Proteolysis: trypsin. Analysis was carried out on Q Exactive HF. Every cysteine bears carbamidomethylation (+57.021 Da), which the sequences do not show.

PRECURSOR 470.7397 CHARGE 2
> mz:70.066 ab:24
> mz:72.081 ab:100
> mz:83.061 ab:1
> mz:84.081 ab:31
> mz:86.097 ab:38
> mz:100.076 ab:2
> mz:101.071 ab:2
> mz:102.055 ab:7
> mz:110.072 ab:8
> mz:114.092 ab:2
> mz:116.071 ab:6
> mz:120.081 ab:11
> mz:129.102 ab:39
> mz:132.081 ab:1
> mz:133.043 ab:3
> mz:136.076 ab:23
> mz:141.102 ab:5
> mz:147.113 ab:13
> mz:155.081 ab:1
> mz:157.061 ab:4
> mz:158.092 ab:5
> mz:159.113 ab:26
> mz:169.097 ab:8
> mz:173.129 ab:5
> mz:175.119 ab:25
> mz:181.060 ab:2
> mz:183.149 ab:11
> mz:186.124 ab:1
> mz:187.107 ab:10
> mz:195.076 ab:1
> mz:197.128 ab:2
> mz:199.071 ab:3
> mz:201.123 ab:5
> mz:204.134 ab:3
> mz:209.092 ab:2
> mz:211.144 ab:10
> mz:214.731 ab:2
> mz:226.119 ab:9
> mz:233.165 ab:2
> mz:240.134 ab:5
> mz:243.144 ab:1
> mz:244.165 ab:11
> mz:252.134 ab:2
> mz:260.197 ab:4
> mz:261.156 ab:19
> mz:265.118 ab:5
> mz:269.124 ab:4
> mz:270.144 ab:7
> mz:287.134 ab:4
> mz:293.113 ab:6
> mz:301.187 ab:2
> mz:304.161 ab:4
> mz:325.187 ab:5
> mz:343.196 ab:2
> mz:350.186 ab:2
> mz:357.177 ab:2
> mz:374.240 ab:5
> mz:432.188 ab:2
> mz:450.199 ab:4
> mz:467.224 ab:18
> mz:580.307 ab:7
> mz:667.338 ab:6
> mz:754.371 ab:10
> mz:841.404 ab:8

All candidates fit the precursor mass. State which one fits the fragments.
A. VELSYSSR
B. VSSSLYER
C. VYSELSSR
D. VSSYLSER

B, i.e. VSSSLYER.

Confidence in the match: 0.99
Explained peaks:
  175.119 y1
  304.161 y2
  467.224 y3
  580.307 y4
  667.338 y5
  754.371 y6
  841.404 y7
  187.107 b2
  158.092 y1-NH3
  287.134 y2-NH3
  450.199 y3-NH3
  169.097 b2-H2O
  159.113 a2
  173.129 internal-SL-CO
  201.123 internal-SL
  265.118 internal-YE-CO
  293.113 internal-YE
  72.081 imm V
  86.097 imm L/I
  102.055 imm E
  136.076 imm Y